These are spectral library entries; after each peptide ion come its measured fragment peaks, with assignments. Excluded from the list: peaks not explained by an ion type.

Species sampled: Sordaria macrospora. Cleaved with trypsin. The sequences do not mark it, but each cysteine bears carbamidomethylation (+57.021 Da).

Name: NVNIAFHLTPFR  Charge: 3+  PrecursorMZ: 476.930
110.072 22 immonium H
120.081 7 immonium F
175.118 13 y1
186.124 100 a2
197.092 4 b2-17
200.139 38 internal-NI-28
214.118 22 b2
223.155 2 internal-HL-28
228.134 27 internal-NI
251.149 6 internal-HL
257.140 3 internal-FH-28
285.134 10 internal-FH
299.171 17 internal-NIA
328.163 4 b3
356.170 11 internal-AFH
376.713 4 y6-18^2
385.718 33 y6^2
398.219 2 internal-FHL
402.213 6 y3-17
419.240 31 y3
459.254 12 y7^2
469.256 5 internal-IAFH
494.771 20 y8^2
520.287 51 y4
542.310 2 y9-18^2
551.312 9 y9^2
599.818 5 y10-17^2
608.336 14 y10^2
615.360 7 y5-18
633.371 74 y5
753.399 2 y6-17
770.431 61 y6
899.490 2 y7-18
917.499 47 y7
988.538 66 y8
Confidence: 99%

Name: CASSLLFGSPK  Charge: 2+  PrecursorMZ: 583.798
84.081 2 immonium K-17
86.097 4 immonium L/I
129.103 5 y1-18
133.043 28 a1
141.066 20 internal-AS-18
147.113 5 y1
159.076 2 internal-AS
201.123 1 internal-SL
204.080 100 a2
214.063 2 b2-18
226.155 7 y2-18
232.075 37 b2
244.165 37 y2
270.145 5 internal-SSL-18
288.155 4 internal-SSL
292.129 1 internal-FGS
301.096 5 b3-18
319.107 20 b3
331.197 13 y3
370.208 11 y4-18
388.128 6 b4-18
388.217 14 y4
401.236 3 internal-SSLL
501.212 5 b5-18
517.278 5 y5-18
519.224 2 b5
535.287 32 y5
614.290 2 b6-18
630.360 4 y6-18
648.374 33 y6
761.457 20 y7
830.475 2 y8-18
848.486 22 y8
917.515 12 y9-18
935.517 76 y9
1006.558 13 y10
Confidence: 99%

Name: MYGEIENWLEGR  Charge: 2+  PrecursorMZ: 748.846
104.052 16 immonium M
136.075 26 immonium Y
158.093 1 y1-17
159.077 2 internal-GE-28
175.118 8 y1
187.072 4 internal-GE
193.097 2 internal-YG-28
221.092 5 internal-YG
232.140 20 y2
243.134 4 internal-EI
267.116 81 a2
295.111 20 b2
300.155 5 internal-GEI
350.133 12 internal-YGE
352.131 13 b3
361.183 14 y3
453.180 6 a4
474.266 15 y4
481.175 10 b4
660.347 11 y5
674.319 1 y11-18^2
757.365 2 y6-17
774.383 32 y6
885.415 7 y7-18
886.401 2 y7-17
903.430 68 y7
1016.514 52 y8
1145.564 10 y9
1184.558 3 y10-18
1202.579 100 y10
1365.651 13 y11
Confidence: 99%